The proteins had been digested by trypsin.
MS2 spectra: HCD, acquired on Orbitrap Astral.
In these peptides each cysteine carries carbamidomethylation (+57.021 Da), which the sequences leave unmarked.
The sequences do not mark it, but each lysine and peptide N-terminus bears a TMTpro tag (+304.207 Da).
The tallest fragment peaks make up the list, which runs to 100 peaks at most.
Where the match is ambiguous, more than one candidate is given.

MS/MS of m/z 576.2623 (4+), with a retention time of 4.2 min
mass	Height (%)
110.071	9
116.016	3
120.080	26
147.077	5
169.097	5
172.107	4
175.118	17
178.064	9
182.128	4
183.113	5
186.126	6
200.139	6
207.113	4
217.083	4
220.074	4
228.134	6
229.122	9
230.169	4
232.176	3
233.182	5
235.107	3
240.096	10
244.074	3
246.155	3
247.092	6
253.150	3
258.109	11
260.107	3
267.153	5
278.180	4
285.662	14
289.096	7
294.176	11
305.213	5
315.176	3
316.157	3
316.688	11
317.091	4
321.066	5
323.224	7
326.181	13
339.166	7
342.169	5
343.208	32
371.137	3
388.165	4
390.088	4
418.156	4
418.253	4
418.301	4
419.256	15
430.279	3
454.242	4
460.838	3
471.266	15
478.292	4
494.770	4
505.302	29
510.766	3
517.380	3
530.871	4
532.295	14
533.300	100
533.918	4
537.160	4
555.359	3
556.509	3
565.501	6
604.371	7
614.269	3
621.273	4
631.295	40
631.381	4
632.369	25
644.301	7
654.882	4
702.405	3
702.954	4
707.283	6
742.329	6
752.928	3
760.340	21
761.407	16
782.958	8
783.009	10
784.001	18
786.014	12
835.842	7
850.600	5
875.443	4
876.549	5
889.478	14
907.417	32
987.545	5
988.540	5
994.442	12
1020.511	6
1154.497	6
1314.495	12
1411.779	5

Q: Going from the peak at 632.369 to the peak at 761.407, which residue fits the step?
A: They sit 129.038 apart, and that matches glutamate (E) (residue mass 129.043).

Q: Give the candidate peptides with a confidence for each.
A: NNVEQVCCSFECQPAR [confident]

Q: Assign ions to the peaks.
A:
imm(F)	120.080
internal-PA	169.097
y3²⁺	172.107
y1	175.118
internal-QV-CO	200.139
internal-SF-CO	207.113
internal-QV	228.134
internal-SF	235.107
internal-EQ-H2O	240.096
y2	246.155
internal-EQ	258.109
internal-VC	260.107
internal-CQ	289.096
intact tag	305.213
y5²⁺	316.157
internal-CC	321.066
y3-NH3	326.181
y3	343.208
internal-QVC	388.165
b1	419.256
y4-NH3	454.242
y4	471.266
a2	505.302
b2	533.300
a3	604.371
y5-NH3	614.269
y5	631.295
b3	632.369
y11²⁺	707.283
y6-H2O	742.329
y6	760.340
b4	761.407
y13²⁺	835.842
b5	889.478
y7	907.417
b6	988.540
y8	994.442
y10	1314.495